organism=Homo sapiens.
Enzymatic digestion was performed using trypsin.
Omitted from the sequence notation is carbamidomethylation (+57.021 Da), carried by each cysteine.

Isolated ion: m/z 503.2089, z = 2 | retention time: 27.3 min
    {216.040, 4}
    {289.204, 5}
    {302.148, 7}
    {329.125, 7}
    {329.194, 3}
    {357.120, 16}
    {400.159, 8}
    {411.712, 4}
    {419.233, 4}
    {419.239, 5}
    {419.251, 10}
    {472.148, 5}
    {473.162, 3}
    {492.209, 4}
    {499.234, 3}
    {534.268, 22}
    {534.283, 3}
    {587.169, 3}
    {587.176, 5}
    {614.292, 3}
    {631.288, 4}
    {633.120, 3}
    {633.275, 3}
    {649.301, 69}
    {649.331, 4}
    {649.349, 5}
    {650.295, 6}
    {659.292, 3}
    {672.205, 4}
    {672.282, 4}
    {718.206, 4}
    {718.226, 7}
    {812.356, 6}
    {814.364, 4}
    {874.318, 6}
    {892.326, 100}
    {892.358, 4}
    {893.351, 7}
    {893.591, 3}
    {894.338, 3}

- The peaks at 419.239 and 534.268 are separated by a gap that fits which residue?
  The gap equals 115.029 and corresponds to aspartate (D), which has a residue mass of 115.027.

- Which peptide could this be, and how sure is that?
  LY[Phospho]DDMIR (secure, 99%)

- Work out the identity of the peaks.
  y3 at 419.24, y4 at 534.27, y5 at 649.30, y6 at 892.33, b2 at 357.12, b3 at 472.15, b4 at 587.18, b5 at 718.21, y5-H2O at 631.29, y6-H2O at 874.32, a2 at 329.13, imm Y(ph) at 216.04

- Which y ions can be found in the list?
  y3, y4, y5 and y6.